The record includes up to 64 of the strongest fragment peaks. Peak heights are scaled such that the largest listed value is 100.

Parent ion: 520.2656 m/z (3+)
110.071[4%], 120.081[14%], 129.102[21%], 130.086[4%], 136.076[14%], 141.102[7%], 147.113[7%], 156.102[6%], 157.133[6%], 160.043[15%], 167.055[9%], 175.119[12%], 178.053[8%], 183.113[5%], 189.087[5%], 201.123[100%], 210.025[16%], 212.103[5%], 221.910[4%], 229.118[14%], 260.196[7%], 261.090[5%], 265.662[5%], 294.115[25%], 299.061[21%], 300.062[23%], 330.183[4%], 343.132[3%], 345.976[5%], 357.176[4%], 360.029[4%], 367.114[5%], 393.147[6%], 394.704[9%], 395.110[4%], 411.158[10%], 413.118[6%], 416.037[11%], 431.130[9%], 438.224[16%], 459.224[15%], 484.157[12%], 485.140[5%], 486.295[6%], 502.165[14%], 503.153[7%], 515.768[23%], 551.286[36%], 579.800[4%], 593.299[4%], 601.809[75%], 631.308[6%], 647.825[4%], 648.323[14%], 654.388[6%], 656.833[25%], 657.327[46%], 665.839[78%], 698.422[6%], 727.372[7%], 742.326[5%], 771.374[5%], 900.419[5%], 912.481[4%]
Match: DIQTALEEEQRAR
Probability: 0.99
Modifications: none | Elemental formula: C63H107N21O25 | Error: +0.2 ppm | Share of listed intensity explained: 46% | Observed mass: 1557.775 Da | Residues whose order the peaks leave open: D1-I2, Q10-A12
Fragment assignments: 175.119: y_1 +R; 265.662: y_4^2 +QRA; 330.183: y_5^2 +E; 394.704: y_6^2 +E; 459.224: y_7^2 +E; 515.768: y_8^2 +L; 551.286: y_9^2 +A; 601.809: y_10^2 +T; 665.839: y_11^2 +Q; 229.118: b_2 +DI; 357.176: b_3 +Q; 593.299: y_10-17^2; 656.833: y_11-18^2; 201.123: a_2

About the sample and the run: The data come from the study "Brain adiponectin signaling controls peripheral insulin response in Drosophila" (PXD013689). Sample source (organism): Drosophila melanogaster. The sample: material: whole larvae lysate; extract: anti-Myc immunoprecipitation. The digestion used trypsin. Spectrometer: Q Exactive.